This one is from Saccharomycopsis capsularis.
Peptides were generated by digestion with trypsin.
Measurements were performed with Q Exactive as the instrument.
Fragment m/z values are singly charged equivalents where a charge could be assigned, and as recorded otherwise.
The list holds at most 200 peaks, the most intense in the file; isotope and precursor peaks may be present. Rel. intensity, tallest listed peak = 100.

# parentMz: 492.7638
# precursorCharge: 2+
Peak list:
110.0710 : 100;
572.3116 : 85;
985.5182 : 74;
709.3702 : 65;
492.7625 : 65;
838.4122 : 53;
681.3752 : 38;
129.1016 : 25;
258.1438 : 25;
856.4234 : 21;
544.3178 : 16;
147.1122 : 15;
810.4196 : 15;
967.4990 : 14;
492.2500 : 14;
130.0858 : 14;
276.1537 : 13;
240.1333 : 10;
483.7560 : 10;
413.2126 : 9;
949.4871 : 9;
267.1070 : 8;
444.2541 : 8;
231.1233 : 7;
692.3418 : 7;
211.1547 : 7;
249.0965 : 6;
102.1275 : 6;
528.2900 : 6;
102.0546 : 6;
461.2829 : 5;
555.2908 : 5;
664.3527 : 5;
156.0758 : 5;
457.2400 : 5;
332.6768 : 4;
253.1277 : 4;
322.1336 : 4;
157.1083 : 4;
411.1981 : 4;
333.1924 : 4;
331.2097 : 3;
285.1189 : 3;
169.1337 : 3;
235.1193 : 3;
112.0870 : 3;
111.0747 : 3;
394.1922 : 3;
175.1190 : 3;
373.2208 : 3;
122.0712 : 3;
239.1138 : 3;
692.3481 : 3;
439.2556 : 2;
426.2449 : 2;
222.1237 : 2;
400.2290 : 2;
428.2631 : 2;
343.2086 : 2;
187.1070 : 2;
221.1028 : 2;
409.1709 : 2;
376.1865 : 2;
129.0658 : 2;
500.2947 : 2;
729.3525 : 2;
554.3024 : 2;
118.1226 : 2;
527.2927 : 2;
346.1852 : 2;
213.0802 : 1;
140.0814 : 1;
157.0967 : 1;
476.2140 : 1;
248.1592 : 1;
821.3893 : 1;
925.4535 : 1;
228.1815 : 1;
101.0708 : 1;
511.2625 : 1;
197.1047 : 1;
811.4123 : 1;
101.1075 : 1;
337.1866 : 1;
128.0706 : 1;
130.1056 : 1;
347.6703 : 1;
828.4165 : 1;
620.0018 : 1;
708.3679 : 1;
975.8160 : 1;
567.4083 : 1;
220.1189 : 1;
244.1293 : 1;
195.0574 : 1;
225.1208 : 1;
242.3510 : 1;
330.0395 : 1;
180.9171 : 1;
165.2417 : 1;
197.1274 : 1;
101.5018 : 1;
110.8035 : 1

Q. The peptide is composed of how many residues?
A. 8 residues long.

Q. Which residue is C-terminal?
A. Lysine, written K.

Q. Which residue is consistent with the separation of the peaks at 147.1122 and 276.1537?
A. It works out to 129.0415, which fits glutamate (E) (residue mass 129.0426).

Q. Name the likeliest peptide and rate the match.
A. RVSTQHEK
Probability: 99%

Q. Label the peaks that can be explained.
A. 101.0708 (imm(Q)), 101.1075 (imm(K)), 102.0546 (imm(E)), 110.0710 (imm(H)), 111.0747 (imm(H) isotope), 112.0870 (imm(R-NH3)), 129.1016 (y1-H2O+), 130.0858 (y1-NH3+), 130.1056 (y1-H2O+ isotope), 147.1122 (y1+), 187.1070 (internal VS), 228.1815 (a2+), 239.1138 (internal HE-CO), 249.0965 (internal HE-H2O), 258.1438 (y2-H2O+), 267.1070 (internal HE), 276.1537 (y2+), 343.2086 (b3+), 346.1852 (b6-H2O++), 411.1981 (b7-NH3++), 413.2126 (y3+), 426.2449 (b4-H2O+), 444.2541 (b4+), 483.7560 (prec-H2O++), 492.7625 (prec++), 544.3178 (a5+), 554.3024 (b5-H2O+), 555.2908 (b5-NH3+), 572.3116 (b5+), 681.3752 (a6+), 692.3481 (b6-NH3+), 709.3702 (b6+), 729.3525 (y6+), 810.4196 (a7+), 821.3893 (b7-NH3+), 828.4165 (y7+), 838.4122 (b7+)